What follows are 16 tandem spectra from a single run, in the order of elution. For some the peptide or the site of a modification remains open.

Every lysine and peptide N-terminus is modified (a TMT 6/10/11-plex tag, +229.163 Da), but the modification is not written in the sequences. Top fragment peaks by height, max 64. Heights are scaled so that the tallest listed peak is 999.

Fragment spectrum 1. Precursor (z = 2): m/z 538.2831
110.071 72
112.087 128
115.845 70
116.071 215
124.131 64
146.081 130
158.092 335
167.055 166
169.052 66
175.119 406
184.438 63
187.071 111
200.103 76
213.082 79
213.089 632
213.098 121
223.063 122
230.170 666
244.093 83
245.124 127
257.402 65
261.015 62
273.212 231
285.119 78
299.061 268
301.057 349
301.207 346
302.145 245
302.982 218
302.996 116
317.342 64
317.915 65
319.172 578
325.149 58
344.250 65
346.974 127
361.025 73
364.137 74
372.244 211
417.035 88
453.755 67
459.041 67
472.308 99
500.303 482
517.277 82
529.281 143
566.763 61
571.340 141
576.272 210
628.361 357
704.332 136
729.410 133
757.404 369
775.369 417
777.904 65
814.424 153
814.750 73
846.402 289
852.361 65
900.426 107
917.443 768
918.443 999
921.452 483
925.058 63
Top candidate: AAQAGEGSR
Match confidence: 0.99
Modified residues: only the fixed ones
Molecular formula: C40[13C]4H75N14[15N]O16
Cleavages seen: 8 of 8
Protein match: Heat shock protein beta-2 (HSPB2, A0A9L0R5U7)
Measured neutral mass: 1074.552 Da
Marked peaks: y1 175.12, y3 319.17, y6 576.27, y7 704.33, y8 775.37, b1 301.21, b2 372.24, b3 500.30, b4 571.34, b5 628.36, b6 757.40, b7 814.42, y1-17 158.09, y2-17 245.12, y3-17 302.15, a1 273.21, a2 344.25, a3 472.31, a6 729.41, p-18^2 529.28, GEG internal 244.09, imm(R-17) 112.09, intact tag 230.17

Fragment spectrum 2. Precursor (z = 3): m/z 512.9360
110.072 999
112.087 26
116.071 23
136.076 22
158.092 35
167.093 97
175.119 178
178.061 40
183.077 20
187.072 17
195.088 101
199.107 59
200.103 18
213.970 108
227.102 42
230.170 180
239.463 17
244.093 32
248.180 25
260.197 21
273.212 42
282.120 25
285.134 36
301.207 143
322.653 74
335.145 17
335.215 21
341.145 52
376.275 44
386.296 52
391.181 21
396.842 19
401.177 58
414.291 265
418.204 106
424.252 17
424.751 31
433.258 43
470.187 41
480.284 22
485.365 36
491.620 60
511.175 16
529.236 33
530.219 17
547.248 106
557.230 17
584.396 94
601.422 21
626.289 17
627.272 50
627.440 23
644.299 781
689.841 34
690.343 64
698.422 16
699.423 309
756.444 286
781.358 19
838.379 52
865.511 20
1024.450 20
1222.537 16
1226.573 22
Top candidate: ALVADGHPENER
Match confidence: 0.99
Modified residues: only the fixed ones
Molecular formula: C62[13C]4H106N19[15N]O22
Cleavages seen: 10 of 11
Protein match: Spectrin beta chain (SPTBN1, F6UM00)
Measured neutral mass: 1535.786 Da
Marked peaks: y1 175.12, y3 418.20, y4 547.25, y5 644.30, y5^2 322.65, y6 781.36, y6^2 391.18, y7 838.38, y9 1024.45, b1 301.21, b2 414.29, b4 584.40, b5 699.42, b6 756.44, y1-17 158.09, y3-17 401.18, y4-18 529.24, y4-17 530.22, y5-18 626.29, y5-17 627.27, a1 273.21, a2 386.30, a3 485.37, GH-28 internal 167.09, AD internal 187.07, GH internal 195.09, PE-28 internal 199.11, PE internal 227.10, EN internal 244.09, PEN internal 341.15, PENE internal 470.19, imm(H) 110.07, imm(R-17) 112.09, intact tag 230.17

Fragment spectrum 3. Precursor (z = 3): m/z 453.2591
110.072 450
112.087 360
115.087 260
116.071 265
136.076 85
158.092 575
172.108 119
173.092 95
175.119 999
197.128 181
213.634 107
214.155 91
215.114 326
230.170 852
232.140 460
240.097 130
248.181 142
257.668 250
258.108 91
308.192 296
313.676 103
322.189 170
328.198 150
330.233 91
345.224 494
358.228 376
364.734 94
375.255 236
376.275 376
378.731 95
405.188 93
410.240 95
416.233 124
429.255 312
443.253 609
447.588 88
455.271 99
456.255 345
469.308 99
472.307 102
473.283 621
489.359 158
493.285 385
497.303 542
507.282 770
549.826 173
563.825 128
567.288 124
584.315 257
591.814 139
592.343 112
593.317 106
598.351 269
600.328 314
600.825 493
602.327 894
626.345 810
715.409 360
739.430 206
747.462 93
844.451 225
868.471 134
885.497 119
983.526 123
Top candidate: QRELEQLGR
Match confidence: 0.99
Modified residues: only the fixed ones
Molecular formula: C54[13C]4H101N18[15N]O18
Cleavages seen: 8 of 8
Protein match: Plectin (PLEC, A0A9L0RSR0)
Measured neutral mass: 1356.755 Da
Marked peaks: y1 175.12, y2 232.14, y3 345.22, y4 473.28, y5 602.33, y6 715.41, y7 844.45, b1 358.23, b2^2 257.67, b3^2 322.19, b4^2 378.73, b5 885.50, b5^2 443.25, b6^2 507.28, b7^2 563.83, y1-17 158.09, y2-17 215.11, y3-17 328.20, y4-18 455.27, y4-17 456.26, y5-18 584.32, y8-17 983.53, b2-17 497.30, b3-17 626.35, b3-17^2 313.68, b4-17 739.43, b5-17 868.47, a1 330.23, p-17^3 447.59, EQ-18 internal 240.10, EQ internal 258.11, imm(R-17) 112.09, intact tag 230.17

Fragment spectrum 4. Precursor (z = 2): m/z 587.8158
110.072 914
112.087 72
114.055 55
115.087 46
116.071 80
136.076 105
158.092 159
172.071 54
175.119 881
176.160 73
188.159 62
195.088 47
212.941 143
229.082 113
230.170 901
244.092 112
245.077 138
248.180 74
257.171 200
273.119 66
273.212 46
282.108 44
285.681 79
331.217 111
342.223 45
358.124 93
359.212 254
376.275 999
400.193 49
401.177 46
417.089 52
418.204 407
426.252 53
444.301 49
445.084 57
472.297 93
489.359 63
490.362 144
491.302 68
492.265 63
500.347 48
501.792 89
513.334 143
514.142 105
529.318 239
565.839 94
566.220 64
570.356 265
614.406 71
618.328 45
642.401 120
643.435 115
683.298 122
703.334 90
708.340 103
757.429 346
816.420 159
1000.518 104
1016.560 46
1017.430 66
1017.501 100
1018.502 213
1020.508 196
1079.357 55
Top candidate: ELGLDQDR
Match confidence: 0.99
Modified residues: only the fixed ones
Molecular formula: C46[13C]4H84N13[15N]O18
Cleavages seen: 6 of 7
Protein match: D-dopachrome decarboxylase (DDT, A0A9L0T8N9)
Measured neutral mass: 1173.617 Da
Marked peaks: y1 175.12, y3 418.20, y6 703.33, y7 816.42, b1 359.21, b2 472.30, b3 529.32, b4 642.40, b5 757.43, b7 1000.52, y1-17 158.09, y2-17 273.12, y3-18 400.19, y3-17 401.18, a1 331.22, a2 444.30, a4 614.41, imm(R-17) 112.09, intact tag 230.17

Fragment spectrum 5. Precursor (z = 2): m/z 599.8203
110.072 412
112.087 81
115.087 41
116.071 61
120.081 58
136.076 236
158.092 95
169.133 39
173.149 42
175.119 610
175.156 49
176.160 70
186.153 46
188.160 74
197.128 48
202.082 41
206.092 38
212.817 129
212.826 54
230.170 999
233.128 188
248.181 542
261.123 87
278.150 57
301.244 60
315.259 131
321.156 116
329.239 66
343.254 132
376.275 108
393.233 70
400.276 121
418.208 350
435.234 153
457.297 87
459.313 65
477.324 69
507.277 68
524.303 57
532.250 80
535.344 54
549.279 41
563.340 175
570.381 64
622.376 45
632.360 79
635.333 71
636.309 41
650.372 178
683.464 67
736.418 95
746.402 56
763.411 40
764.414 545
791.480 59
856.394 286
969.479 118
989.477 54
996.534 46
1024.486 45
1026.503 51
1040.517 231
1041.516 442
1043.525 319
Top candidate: LGYSNPYR
Match confidence: 0.99
Modified residues: only the fixed ones
Molecular formula: C52[13C]4H84N13[15N]O15
Cleavages seen: 6 of 7
Protein match: Ferrochelatase (FECH, F6SY68)
Measured neutral mass: 1197.626 Da
Marked peaks: y1 175.12, y3 435.23, y4 549.28, y5 636.31, y7 856.39, b1 343.25, b2 400.28, b3 563.34, b4 650.37, b5 764.41, y1-17 158.09, y2-17 321.16, y3-17 418.21, y4-17 532.25, b4-18 632.36, b5-18 746.40, a1 315.26, a3 535.34, a4 622.38, a5 736.42, imm(R-17) 112.09, imm(Y) 136.08, intact tag 230.17

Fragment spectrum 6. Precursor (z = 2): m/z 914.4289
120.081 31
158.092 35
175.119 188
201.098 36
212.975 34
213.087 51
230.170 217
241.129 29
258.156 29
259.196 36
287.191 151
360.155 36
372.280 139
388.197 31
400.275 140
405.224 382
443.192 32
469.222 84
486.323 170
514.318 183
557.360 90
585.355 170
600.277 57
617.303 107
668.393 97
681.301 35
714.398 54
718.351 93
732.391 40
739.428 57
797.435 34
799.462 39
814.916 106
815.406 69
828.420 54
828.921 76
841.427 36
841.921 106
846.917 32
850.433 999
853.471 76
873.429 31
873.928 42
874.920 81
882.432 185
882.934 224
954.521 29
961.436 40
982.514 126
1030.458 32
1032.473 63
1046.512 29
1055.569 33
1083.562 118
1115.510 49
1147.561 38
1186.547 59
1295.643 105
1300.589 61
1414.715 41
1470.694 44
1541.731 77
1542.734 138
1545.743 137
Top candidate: GLNAM(+15.99)ANETPDFM(+15.99)R
Match confidence: 0.99
Modified residues: oxidation on M5 and oxidation on M13
Molecular formula: C73[13C]4H123N20[15N]O26S2
Cleavages seen: 9 of 13
Protein match: Nebulin (NEB, F6U1P4)
Measured neutral mass: 1826.843 Da
Marked peaks: y1 175.12, y3 469.22, y5 681.30, b1 287.19, b2 400.28, b3 514.32, b4 585.36, b5 732.39, b8 1046.51, b9 1147.56, y1-17 158.09, y2-64 258.16, y3-64 405.22, y5-64 617.30, y6-64 718.35, y8-64 961.44, y9-64 1032.47, b5-64 668.39, b6-64 739.43, b7-64 853.47, b8-64 982.51, b9-64 1083.56, b11-64 1295.64, a1 259.20, a2 372.28, a3 486.32, a4 557.36, p-64^2 882.43, PDF internal 360.16, imm(F) 120.08, intact tag 230.17, p-64^2 isotope 882.93

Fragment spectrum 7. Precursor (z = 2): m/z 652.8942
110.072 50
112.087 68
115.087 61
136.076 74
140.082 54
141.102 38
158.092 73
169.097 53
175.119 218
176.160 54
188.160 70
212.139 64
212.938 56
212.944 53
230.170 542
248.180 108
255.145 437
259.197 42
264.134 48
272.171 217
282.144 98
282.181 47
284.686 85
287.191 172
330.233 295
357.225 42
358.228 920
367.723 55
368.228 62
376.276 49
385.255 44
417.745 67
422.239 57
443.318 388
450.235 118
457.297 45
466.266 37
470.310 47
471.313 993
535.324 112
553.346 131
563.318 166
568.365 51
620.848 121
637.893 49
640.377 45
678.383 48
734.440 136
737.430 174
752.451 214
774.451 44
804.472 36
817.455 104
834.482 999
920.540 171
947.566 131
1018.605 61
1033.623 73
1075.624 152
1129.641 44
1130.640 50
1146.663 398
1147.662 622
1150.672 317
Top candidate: GALPPSPALPR
Match confidence: 0.99
Modified residues: only the fixed ones
Molecular formula: C57[13C]4H102N15[15N]O15
Cleavages seen: 9 of 10
Protein match: Synaptopodin (SYNPO, A0A3Q2HD71)
Measured neutral mass: 1303.774 Da
Marked peaks: y1 175.12, y2 272.17, y3 385.26, y5 553.35, y6 640.38, y7 737.43, y8 834.48, y8^2 417.75, y9 947.57, y10 1018.61, b1 287.19, b2 358.23, b3 471.31, b4 568.37, b6 752.45, b8 920.54, b9 1033.62, y1-17 158.09, y2-17 255.15, y3-17 368.23, y8-17 817.46, b6-18 734.44, a1 259.20, a2 330.23, a3 443.32, PA-28 internal 141.10, PA internal 169.10, PPS-18 internal 264.13, PPS internal 282.14, ALP internal 282.18, PPSPA internal 450.24, PSPAL internal 466.27, PPSPAL internal 563.32, imm(R-17) 112.09, intact tag 230.17

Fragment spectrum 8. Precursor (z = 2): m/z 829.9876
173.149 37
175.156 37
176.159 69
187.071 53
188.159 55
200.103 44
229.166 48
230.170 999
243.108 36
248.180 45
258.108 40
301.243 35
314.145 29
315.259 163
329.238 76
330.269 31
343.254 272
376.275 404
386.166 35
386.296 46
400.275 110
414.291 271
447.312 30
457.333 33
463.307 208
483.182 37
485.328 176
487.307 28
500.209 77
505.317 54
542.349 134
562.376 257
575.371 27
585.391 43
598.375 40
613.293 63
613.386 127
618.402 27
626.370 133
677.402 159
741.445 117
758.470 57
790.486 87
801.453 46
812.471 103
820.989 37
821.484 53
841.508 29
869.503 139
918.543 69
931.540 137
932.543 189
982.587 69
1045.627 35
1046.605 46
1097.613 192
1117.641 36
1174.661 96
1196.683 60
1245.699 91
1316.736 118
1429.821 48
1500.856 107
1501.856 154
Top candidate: LAAGAQQIDVSK
Match confidence: 0.99
Modified residues: only the fixed ones
Molecular formula: C67[13C]8H129N17[15N]2O22
Cleavages seen: 11 of 11
Protein match: Plasminogen (PLG, P80010)
Measured neutral mass: 1657.961 Da
Marked peaks: y1 376.28, y2 463.31, y3 562.38, y4 677.40, y5 790.49, y6 918.54, y7 1046.61, y8 1117.64, y9 1174.66, y10 1245.70, y11 1316.74, b1 343.25, b2 414.29, b3 485.33, b4 542.35, b5 613.39, b6 741.45, b7 869.50, b8 982.59, b9 1097.61, b10 1196.68, a1 315.26, a2 386.30, a3 457.33, a5 585.39, a7 841.51, p-18^2 820.99, p-17^2 821.48, AQ internal 200.10, intact tag 230.17

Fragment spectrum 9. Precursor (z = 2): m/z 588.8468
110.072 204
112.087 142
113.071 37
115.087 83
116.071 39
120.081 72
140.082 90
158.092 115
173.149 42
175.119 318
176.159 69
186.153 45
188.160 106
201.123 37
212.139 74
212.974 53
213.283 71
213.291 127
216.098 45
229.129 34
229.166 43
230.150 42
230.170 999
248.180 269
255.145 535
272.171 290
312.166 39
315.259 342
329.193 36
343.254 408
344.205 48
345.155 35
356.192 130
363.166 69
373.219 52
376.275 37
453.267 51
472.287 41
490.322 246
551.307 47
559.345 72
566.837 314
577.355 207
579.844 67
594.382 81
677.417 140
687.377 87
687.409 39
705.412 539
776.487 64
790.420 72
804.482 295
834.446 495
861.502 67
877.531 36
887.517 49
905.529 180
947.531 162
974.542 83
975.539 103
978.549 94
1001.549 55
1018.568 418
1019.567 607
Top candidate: IFSQVTPR
Match confidence: 0.99
Modified residues: only the fixed ones
Molecular formula: C51[13C]4H90N13[15N]O14
Cleavages seen: 7 of 7
Protein match: NAD-dependent protein deacetylase sirtuin-2 (SIRT2, A0A9L0S242)
Measured neutral mass: 1175.679 Da
Marked peaks: y1 175.12, y2 272.17, y3 373.22, y4 472.29, y6 687.38, y7 834.45, b1 343.25, b2 490.32, b3 577.36, b4 705.41, b5 804.48, b6 905.53, y1-17 158.09, y2-17 255.15, y3-17 356.19, b3-18 559.35, b4-18 687.41, b6-18 887.52, a1 315.26, a4 677.42, a5 776.49, a6 877.53, p-18^2 579.84, VT internal 201.12, SQ internal 216.10, FSQ-18 internal 345.16, FSQ internal 363.17, imm(R-17) 112.09, imm(F) 120.08, intact tag 230.17

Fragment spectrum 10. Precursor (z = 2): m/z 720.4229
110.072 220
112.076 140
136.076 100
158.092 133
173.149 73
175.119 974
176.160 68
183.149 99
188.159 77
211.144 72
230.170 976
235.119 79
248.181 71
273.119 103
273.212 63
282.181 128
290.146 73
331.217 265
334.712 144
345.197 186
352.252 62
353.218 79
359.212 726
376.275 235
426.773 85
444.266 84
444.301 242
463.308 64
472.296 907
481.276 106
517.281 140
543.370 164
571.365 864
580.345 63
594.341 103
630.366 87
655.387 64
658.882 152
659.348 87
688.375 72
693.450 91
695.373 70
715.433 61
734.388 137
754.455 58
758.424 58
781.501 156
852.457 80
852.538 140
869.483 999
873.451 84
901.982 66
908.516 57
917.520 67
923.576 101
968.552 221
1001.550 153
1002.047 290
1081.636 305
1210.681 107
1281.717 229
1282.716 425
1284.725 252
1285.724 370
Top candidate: ELVPIAAQVDR
Match confidence: 0.99
Modified residues: only the fixed ones
Molecular formula: C61[13C]4H111N16[15N]O19
Cleavages seen: 8 of 10
Protein match: Short-chain specific acyl-CoA dehydrogenase, mitochondrial (ACADS, A0A3Q2H021)
Measured neutral mass: 1438.831 Da
Marked peaks: y1 175.12, y2 290.15, y6 659.35, y8 869.48, y9 968.55, y10 1081.64, b1 359.21, b2 472.30, b3 571.37, b5 781.50, b6 852.54, b7 923.58, y1-17 158.09, y2-17 273.12, y8-17 852.46, a1 331.22, a2 444.30, a3 543.37, PI-28 internal 183.15, PI internal 211.14, PIA internal 282.18, PIAA internal 353.22, PIAAQ internal 481.28, PIAAQV internal 580.35, intact tag 230.17

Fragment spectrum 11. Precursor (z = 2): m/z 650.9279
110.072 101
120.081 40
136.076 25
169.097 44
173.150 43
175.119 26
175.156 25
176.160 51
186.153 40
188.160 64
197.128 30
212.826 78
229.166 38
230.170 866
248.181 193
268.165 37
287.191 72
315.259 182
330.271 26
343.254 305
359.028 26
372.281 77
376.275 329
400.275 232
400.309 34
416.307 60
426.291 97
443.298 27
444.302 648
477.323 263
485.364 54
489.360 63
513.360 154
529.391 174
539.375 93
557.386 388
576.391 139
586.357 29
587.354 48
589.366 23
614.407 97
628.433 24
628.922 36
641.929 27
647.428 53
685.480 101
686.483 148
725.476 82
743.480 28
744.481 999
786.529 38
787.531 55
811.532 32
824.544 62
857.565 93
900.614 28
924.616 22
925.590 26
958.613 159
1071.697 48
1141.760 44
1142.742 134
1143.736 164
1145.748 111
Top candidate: LTIPAVTK
Match confidence: 0.99
Modified residues: only the fixed ones
Molecular formula: C55[13C]8H111N11[15N]2O15
Cleavages seen: 7 of 7
Protein match: Titin (TTN, A0A5F5PKC5)
Measured neutral mass: 1299.841 Da
Marked peaks: y1 376.28, y2 477.32, y3 576.39, y4 647.43, y5 744.48, y6 857.57, y7 958.61, b1 343.25, b2 444.30, b3 557.39, b5 725.48, b6 824.54, b7 925.59, b2-18 426.29, b3-18 539.38, a1 315.26, a2 416.31, a3 529.39, p-18^2 641.93, PA internal 169.10, PAV internal 268.17, intact tag 230.17
Likely also present: GLITPVIK (2+), giving b2 400.28, y2 489.36, b3 513.36, b4 614.41, y4 685.48, y5 786.53

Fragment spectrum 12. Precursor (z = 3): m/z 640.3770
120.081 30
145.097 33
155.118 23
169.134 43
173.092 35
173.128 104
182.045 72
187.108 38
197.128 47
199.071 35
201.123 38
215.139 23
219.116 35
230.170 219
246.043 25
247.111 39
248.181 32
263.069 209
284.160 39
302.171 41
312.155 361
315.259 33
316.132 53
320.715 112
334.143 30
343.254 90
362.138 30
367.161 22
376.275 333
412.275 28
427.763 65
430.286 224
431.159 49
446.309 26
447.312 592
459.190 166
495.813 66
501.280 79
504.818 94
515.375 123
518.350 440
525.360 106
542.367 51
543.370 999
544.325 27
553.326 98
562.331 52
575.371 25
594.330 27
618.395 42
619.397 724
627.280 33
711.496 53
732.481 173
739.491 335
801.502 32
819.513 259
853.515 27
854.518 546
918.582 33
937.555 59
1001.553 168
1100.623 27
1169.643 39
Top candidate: ISIPVDM(+15.99)VSITAAK
Match confidence: 0.99
Modified residues: oxidation on M7
Molecular formula: C80[13C]8H153N17[15N]2O25S
Cleavages seen: 12 of 13
Protein match: Nebulin (NEB, F6U1P4)
Measured neutral mass: 1918.109 Da
Marked peaks: y1 376.28, y2 447.31, y3 518.35, y4 619.40, y5 732.48, y6 819.51, y7 918.58, b1 343.25, b2 430.29, b3 543.37, b5 739.49, b6 854.52, b7 1001.55, b8 1100.62, y6-18 801.50, b2-18 412.28, b3-18 525.36, b7-64 937.56, b9-18 1169.64, a1 315.26, a3 515.38, a5 711.50, TA-28 internal 145.10, PV-28 internal 169.13, TA internal 173.09, SI-28 internal 173.13, VS internal 187.11, PV internal 197.13, SI internal 201.12, IT internal 215.14, M(+15.99)V-28 internal 219.12, M(+15.99)V internal 247.11, DM(+15.99) internal 263.07, SIT-18 internal 284.16, SIT internal 302.17, PVD internal 312.16, M(+15.99)VS-18 internal 316.13, M(+15.99)VS internal 334.14, VDM(+15.99) internal 362.14, PVDM(+15.99) internal 459.19, intact tag 230.17

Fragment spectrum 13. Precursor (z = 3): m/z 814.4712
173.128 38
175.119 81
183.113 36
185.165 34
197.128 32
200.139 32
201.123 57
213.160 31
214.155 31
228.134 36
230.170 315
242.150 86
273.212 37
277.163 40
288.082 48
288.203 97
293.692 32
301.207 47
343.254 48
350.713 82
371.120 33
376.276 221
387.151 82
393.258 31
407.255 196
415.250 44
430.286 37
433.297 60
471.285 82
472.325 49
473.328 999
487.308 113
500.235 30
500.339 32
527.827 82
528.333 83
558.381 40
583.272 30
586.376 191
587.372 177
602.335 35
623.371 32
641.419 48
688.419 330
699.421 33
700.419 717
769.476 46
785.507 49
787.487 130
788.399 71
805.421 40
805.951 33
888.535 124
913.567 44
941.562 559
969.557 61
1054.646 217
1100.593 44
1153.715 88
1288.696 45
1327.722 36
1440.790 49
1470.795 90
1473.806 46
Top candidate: SPQLTQSVSMVLQLRLQQR
Match confidence: 0.45
Measured neutral mass: 2440.392 Da
Marked peaks: y1 175.12, y5 700.42, y5^2 350.71, y6^2 407.26, y7 941.56, y7^2 471.29, y8 1054.65, y8^2 527.83, y9 1153.72, intact tag 230.17
Likely also present: ANLLQAEIEELR (2+), giving y2 288.20, b2 415.25, b3 528.33, b4 641.42, b5 769.48, b7 969.56, y9 1100.59, y11 1327.72

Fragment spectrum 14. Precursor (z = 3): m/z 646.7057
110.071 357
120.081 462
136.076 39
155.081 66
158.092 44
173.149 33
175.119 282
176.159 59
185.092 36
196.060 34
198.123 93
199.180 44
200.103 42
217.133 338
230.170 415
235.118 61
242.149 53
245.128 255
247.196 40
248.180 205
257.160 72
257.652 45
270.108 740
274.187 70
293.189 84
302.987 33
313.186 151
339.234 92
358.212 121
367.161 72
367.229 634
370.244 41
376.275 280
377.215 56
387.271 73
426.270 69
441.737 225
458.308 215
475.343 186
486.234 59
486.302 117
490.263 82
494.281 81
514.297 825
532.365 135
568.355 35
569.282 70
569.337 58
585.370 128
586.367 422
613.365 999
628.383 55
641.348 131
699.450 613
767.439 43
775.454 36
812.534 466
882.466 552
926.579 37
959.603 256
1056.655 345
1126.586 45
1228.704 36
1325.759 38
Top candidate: HFVPGDPFLLQALVR
Match confidence: 0.99
Modified residues: only the fixed ones
Molecular formula: C90[13C]4H145N22[15N]O21
Cleavages seen: 14 of 14
Protein match: C4a anaphylatoxin (LOC100059239, A0A9L0R7H5)
Measured neutral mass: 1937.095 Da
Marked peaks: y1 175.12, y2 274.19, y3 387.27, y4 458.31, y5 586.37, y6 699.45, y7 812.53, y8 959.60, y9 1056.66, y11 1228.70, y12 1325.76, b1 367.23, b2 514.30, b2^2 257.65, b3 613.37, b5 767.44, b6 882.47, b6^2 441.74, b7^2 490.26, b8 1126.59, y1-17 158.09, y2-17 257.16, y3-17 370.24, y5-17 569.34, a1 339.23, a2 486.30, a3 585.37, PG internal 155.08, QA internal 200.10, PF-28 internal 217.13, LQ internal 242.15, PF internal 245.13, PGD internal 270.11, LQA internal 313.19, PFL internal 358.21, PGDP internal 367.16, LLQA internal 426.27, imm(H) 110.07, imm(F) 120.08, intact tag 230.17

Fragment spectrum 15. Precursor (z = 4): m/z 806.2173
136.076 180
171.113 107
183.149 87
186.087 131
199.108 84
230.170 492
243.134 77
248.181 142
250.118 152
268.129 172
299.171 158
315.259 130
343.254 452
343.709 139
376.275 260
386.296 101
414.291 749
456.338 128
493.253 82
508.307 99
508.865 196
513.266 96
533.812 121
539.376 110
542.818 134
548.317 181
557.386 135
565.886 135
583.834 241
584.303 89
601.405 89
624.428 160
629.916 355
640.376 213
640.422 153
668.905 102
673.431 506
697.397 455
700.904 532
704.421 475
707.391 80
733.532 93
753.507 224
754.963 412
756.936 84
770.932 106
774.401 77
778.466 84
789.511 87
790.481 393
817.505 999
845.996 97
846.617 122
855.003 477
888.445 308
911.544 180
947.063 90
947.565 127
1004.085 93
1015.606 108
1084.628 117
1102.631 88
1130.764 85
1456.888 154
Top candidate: IITM(+15.99)LPTSINAIEAYSGANGILKK
Match confidence: 0.99
Modified residues: oxidation on M4
Molecular formula: C137[13C]12H252N31[15N]3O41S
Cleavages seen: 21 of 23
Protein match: 3-hydroxyisobutyrate dehydrogenase (HIBADH, F6XXT9)
Measured neutral mass: 3220.840 Da
Marked peaks: y1 376.28, y2 733.53, y3 846.62, y5^2 508.87, y6 1130.76, y6^2 565.89, y7^2 601.41, y8^2 629.92, y9^2 673.43, y10^2 754.96, y11^2 790.48, y12^2 855.00, y13^2 911.54, y14^2 947.06, y15^2 1004.09, b1 343.25, b2 456.34, b3 557.39, b4 704.42, b5 817.51, b7 1015.61, b8 1102.63, y12-18^2 846.00, b3-18 539.38, b4-64 640.42, b5-64 753.51, b8-18 1084.63, a1 315.26, a5 789.51, GI internal 171.11, NA internal 186.09, PT internal 199.11, IE internal 243.13, INA internal 299.17, PTSIN internal 513.27, PTSINA internal 584.30, imm(Y) 136.08, intact tag 230.17, y14^2 isotope 947.57

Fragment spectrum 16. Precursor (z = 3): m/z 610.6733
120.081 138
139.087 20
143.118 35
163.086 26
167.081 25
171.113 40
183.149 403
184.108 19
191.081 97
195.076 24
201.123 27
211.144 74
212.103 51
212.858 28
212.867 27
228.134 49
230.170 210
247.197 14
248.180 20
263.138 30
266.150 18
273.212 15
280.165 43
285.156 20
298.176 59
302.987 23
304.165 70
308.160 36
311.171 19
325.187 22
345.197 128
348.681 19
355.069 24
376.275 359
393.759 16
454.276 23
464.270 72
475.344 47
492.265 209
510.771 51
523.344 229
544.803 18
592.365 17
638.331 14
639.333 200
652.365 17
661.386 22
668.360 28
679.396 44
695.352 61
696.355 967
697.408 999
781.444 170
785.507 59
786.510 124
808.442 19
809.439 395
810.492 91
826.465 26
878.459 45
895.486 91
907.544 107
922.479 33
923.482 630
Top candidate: DFFGINPISSFK
Match confidence: 0.99
Modified residues: only the fixed ones
Molecular formula: C82[13C]8H134N16[15N]2O22
Cleavages seen: 10 of 11
Protein match: Sarcalumenin (SRL, F6WRB4)
Measured neutral mass: 1828.998 Da
Marked peaks: y1 376.28, y2 523.34, y4 697.41, y5 810.49, y6 907.54, y6^2 454.28, b1 345.20, b2 492.27, b3 639.33, b4 696.36, b5 809.44, b6 923.48, y3-18 592.37, y4-18 679.40, a2 464.27, a4 668.36, a5 781.44, a6 895.49, GI-28 internal 143.12, GI internal 171.11, PI-28 internal 183.15, NP-28 internal 184.11, IS internal 201.12, PI internal 211.14, NP internal 212.10, IN internal 228.13, PIS-18 internal 280.17, GIN internal 285.16, PIS internal 298.18, INP internal 325.19, imm(F) 120.08, intact tag 230.17

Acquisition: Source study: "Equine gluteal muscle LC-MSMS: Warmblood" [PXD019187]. The sample analysed here came from Equus caballus. The study asks which molecular changes drive myofibrillar myopathy (MFM) in Warmblood horses. Gluteus medius biopsies from 5 MFM and 4 control Warmblood horses were profiled by TMT10 quantitative proteomics alongside a separate mRNA-seq dataset. Experimental condition: strain: Warmblood; material: gluteus medius muscle; mixed groups: myofibrillar myopathy and control horses in one TMT10 set; extract: RIPA buffer protein extract, tryptic peptides. Digest: trypsin. The mass spectrometer was Q Exactive HF.